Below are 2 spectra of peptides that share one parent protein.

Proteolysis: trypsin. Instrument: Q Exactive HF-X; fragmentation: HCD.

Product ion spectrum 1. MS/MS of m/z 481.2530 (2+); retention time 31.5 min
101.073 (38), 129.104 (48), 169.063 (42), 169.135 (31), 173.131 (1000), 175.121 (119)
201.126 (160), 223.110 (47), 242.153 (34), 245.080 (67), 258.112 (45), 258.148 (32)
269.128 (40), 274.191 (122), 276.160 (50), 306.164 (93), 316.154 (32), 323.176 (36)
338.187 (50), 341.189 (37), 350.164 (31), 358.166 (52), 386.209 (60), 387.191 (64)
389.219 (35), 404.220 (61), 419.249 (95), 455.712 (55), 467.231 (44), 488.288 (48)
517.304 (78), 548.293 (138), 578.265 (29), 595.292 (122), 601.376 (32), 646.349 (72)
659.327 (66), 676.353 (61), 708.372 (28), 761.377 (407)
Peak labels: y2 +EK 276.160, y3 +Q 404.220, y4 +I 517.304, y5 +E 646.349, y6 +D 761.377, b2 +SL 201.126, b3 +D 316.154, y1-18 129.104, y2-18 258.148, y3-18 386.209, y3-17 387.191, a2 173.131, internal IQ 242.153, internal DE 245.080, internal QE 258.112, internal LDE 358.166, Q immonium 101.073
Candidate: SLDEIQEK
Certainty: confident
Other contenders: none close

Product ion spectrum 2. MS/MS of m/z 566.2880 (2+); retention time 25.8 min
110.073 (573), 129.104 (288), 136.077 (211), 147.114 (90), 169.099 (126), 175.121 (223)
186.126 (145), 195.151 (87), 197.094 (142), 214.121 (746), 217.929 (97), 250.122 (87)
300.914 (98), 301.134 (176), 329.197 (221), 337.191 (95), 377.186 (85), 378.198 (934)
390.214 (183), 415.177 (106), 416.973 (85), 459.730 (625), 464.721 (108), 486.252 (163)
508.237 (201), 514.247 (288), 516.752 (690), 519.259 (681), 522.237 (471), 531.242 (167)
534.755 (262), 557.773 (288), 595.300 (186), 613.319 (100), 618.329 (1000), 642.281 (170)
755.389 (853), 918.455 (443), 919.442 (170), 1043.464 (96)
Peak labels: y1 +R 175.121, y3 +NT 390.214, y4 +E 519.259, y5 +V 618.329, y6 +H 755.389, y6(2+) 378.198, y7 +Y 918.455, y7(2+) 459.730, y8(2+) +N 516.752, b2 +VN 214.121, b3 +Y 377.186, b4 +H 514.247, b5 +V 613.319, y8-17(2+) 508.237, b2-17 197.094, b5-18 595.300, a2 186.126, a4 486.252, precursor-17(2+) 557.773, internal YH 301.134, internal NYH 415.177, H immonium 110.073, Y immonium 136.077
Candidate: VNYHVENTR
Certainty: confident
Other contenders: none close

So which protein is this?
DNA-directed RNA polymerase subunit alpha (rpoA, A0AB35G077, Leuconostoc gelidum).

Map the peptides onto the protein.
VNYHVENTR (176-184), SLDEIQEK (295-302).

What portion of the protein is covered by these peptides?
17 of 314 residues; coverage 5%.